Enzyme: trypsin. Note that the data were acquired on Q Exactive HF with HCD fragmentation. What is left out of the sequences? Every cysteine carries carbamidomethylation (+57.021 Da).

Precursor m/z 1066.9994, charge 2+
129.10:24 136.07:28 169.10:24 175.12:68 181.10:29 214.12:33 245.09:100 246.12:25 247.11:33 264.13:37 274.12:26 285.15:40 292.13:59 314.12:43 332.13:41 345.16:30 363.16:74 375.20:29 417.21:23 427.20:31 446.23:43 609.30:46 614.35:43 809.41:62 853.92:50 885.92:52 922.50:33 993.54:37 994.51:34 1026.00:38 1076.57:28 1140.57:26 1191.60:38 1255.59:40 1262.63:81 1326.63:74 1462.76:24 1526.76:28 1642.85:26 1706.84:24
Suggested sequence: QYAPM(ox)SIADM(ox)ALSLYAAER (firm)
Mods: oxidation on M5 and oxidation on M10 | Molecular formula: C92H145N23O31S2 | Explained intensity: 75% | Precursor neutral mass: 2131.984 Da
Peak annotations:
175.12: y1
375.20: y3
446.23: y4
609.30: y5
809.41: y7
922.50: y8
993.54: y9
1140.57: y10
1255.59: y11
1326.63: y12
1526.76: y14
885.92: y16^2+
292.13: b2
363.16: b3
1076.57: y10-CH4SO
1191.60: y11-CH4SO
1262.63: y12-CH4SO
1706.84: y16-CH4SO
853.92: y16-CH4SO^2+
274.12: b2-H2O
345.16: b3-H2O
264.13: a2
169.10: internal-AP
245.09: internal-PM(ox)
314.12: internal-PM(ox)S-H2O
332.13: internal-PM(ox)S
136.07: imm. Y